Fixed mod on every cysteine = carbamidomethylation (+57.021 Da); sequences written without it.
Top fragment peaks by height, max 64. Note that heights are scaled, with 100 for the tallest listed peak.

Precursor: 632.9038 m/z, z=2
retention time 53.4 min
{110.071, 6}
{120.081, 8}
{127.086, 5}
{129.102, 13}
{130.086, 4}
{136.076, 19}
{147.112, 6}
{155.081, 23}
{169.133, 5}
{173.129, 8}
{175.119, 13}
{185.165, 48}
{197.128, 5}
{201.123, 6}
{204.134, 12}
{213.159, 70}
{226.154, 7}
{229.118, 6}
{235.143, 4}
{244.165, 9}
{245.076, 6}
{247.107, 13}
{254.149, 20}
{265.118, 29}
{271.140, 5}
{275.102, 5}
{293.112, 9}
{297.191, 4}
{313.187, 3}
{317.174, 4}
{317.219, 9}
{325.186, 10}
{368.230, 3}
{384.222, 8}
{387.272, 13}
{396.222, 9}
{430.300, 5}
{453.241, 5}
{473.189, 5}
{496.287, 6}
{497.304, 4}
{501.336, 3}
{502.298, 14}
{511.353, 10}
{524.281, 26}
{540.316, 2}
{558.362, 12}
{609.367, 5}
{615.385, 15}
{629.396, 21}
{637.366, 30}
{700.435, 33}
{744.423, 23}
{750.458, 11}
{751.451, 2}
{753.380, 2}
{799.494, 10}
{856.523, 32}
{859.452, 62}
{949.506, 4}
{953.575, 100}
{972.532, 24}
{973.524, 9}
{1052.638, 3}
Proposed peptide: VLVPGVAAGAIIGK, probability 99%
Modifications: none
Calculated mass: 1263.7915 Da
Precursor mass error: +1.3 ppm
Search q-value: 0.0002
Protein's organism: Apis mellifera
Order taken from the database: V1-L2
Matched peaks: {"127.086": "internal PG-CO", "129.102": "y1-H2O", "130.086": "y1-NH3", "147.112": "y1", "155.081": "internal PG", "169.133": "internal VP-CO", "185.165": "a2", "197.128": "internal VP", "204.134": "y2", "213.159": "b2", "254.149": "internal VPG", "271.140": "internal AAGA", "313.187": "internal AGAI", "317.219": "y3", "325.186": "internal PGVA", "396.222": "internal PGVAA", "430.300": "y4", "453.241": "internal PGVAAG", "501.336": "y5", "558.362": "y6", "629.396": "y7", "700.435": "y8", "799.494": "y9", "856.523": "y10", "953.575": "y11", "1052.638": "y12"}

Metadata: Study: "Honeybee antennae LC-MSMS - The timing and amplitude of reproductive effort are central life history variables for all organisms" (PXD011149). The sample analysed here came from Apis mellifera. Proteins were subjected to digestion with trypsin. Analysis was carried out on Q Exactive.